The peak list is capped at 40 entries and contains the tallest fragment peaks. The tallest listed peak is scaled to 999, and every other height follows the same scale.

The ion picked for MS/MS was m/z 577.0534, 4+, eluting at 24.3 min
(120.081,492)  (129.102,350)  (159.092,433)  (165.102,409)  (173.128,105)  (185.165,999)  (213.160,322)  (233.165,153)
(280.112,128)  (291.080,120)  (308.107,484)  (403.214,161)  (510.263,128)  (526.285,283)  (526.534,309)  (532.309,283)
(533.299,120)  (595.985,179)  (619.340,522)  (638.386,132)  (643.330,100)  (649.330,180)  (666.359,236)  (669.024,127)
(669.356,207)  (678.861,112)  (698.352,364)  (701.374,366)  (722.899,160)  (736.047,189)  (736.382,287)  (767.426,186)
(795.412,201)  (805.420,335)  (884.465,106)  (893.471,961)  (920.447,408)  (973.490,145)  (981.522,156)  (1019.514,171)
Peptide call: VLFC(+57.02)PVKEALEVDWSGEKAK
Reliability: 99%
Alternative assignments: none
Monoisotopic mass: 2304.1824 Da | Mass error: +0.9 ppm | Intensity explained: 72% | Cleavages seen: 10 of 19 | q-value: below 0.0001 | Taxon: Mus musculus | Measured neutral mass: 2304.184 Da
Annotated peaks:
- 532.309: y5
- 619.340: y6
- 805.420: y7
- 403.214: y7(2+)
- 920.447: y8
- 1019.514: y9
- 510.263: y9(2+)
- 795.412: y14(2+)
- 893.471: y16(2+)
- 595.985: y16(3+)
- 973.490: y17(2+)
- 649.330: y17(3+)
- 698.352: y18(3+)
- 736.047: y19(3+)
- 213.160: b2
- 129.102: y1-H2O
- 884.465: y16-H2O(2+)
- 185.165: a2
- 280.112: int. FC(+57.02)-CO
- 308.107: int. FC(+57.02)
- 638.386: int. PVKEAL
- 120.081: Imm-F
- 159.092: Imm-W
- 736.382: y19(3+)+i

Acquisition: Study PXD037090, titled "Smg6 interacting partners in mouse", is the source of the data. The sample derives from Mus musculus. Sample details: material: chromatoid body from testis; genotype: Smg6 germ-cell conditional knockout (Ngn3-Cre); extract: DDX4 immunoprecipitation (chromatoid body isolation). The peptides come from proteins digested with trypsin. Peptides were fragmented with HCD and the spectra were recorded on LTQ Orbitrap Elite.